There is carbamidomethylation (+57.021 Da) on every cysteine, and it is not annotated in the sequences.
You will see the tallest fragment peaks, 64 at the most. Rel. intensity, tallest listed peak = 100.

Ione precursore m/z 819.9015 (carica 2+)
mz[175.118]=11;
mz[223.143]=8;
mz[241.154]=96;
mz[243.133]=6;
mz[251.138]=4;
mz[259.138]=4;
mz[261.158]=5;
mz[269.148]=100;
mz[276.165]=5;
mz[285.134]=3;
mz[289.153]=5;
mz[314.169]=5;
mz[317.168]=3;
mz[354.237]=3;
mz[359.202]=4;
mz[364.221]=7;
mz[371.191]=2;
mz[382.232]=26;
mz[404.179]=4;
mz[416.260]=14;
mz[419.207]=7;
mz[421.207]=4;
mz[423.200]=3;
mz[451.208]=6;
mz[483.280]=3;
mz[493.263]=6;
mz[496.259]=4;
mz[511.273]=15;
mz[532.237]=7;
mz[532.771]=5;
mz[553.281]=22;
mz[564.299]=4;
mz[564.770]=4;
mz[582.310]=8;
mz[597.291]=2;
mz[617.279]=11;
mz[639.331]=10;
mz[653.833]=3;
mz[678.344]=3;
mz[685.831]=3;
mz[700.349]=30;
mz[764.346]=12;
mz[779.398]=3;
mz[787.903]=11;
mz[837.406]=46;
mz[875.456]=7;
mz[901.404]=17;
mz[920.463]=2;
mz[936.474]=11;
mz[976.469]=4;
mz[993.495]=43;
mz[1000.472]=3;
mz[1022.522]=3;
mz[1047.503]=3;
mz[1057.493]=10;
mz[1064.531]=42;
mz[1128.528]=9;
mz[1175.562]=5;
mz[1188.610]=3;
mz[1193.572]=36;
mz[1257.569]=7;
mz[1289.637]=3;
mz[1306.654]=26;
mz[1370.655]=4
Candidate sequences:
- [+26.0157]-ELLEAGVHFGHM[+15.9949]TR (favoured)
Observed mass: 1637.788 Da
Fragment assignments: 175.118 is y1+ | 241.154 is a2+ | 243.133 is internal LE | 251.138 is b2-H2O+ | 259.138 is y2-NH3+ | 269.148 is b2+ | 276.165 is y2+ | 285.134 is internal HF | 314.169 is internal LEA | 354.237 is a3+ | 359.202 is y3-CH4SO+ | 364.221 is b3-H2O+ | 371.191 is internal LEAG | 382.232 is b3+ | 419.207 is y7-CH4SO++ | 423.200 is y3+ | 451.208 is y7++ | 483.280 is a4+ | 493.263 is b4-H2O+ | 496.259 is y4-CH4SO+ | 511.273 is b4+ | 532.771 is y10-CH4SO++ | 553.281 is y5-CH4SO+ | 564.299 is b5-H2O+ | 564.770 is y10++ | 582.310 is b5+ | 617.279 is y5+ | 639.331 is b6+ | 653.833 is y12-CH4SO++ | 685.831 is y12++ | 700.349 is y6-CH4SO+ | 764.346 is y6+ | 787.903 is parent-CH4SO++ | 837.406 is y7-CH4SO+ | 875.456 is b8+ | 901.404 is y7+ | 936.474 is y8-CH4SO+ | 993.495 is y9-CH4SO+ | 1000.472 is y8+ | 1022.522 is b9+ | 1057.493 is y9+ | 1064.531 is y10-CH4SO+ | 1128.528 is y10+ | 1193.572 is y11-CH4SO+ | 1257.569 is y11+ | 1306.654 is y12-CH4SO+ | 1370.655 is y12+

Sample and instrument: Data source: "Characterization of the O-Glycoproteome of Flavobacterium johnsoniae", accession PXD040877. Sample source (organism): Flavobacterium johnsoniae UW101. Sample details: strain: UW101; material: soluble fraction; extract: SDS-PAGE gel bands, trypsin digest. Peptides were generated by digestion with trypsin. MS instrument: Orbitrap Fusion Lumos.